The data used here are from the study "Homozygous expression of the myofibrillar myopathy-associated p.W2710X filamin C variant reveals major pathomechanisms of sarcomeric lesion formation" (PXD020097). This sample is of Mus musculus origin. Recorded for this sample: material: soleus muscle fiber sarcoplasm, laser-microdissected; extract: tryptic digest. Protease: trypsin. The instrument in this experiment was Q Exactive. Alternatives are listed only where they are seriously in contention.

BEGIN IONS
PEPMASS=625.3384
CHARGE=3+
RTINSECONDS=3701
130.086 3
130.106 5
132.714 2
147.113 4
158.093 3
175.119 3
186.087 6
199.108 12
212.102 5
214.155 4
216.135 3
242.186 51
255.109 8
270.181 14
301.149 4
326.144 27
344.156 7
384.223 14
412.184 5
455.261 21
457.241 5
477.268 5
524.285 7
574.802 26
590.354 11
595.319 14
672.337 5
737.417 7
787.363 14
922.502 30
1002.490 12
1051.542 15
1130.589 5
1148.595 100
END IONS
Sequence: (cam)-VLNASAIPEGQFIDSKK
P(correct): 75%
Fragment matches: y1 +K = 147.113, y4 +DSK = 477.268, y5 +I = 590.354, y6 +F = 737.417, y8 +GQ = 922.502, y9 +E = 1051.542, y10 +P = 1148.595, y10++ = 574.802, b2 +(cam)-VL = 270.181, b3 +N = 384.223, b4 +A = 455.261, y1-NH3 = 130.086, y10-H2O = 1130.589, b5-H2O = 524.285, b6-H2O = 595.319, a2 = 242.186, internal NA-CO = 158.093, internal NA = 186.087, internal SK = 216.135, internal NASA = 344.156, internal PEGQ = 412.184, internal PEGQFI = 672.337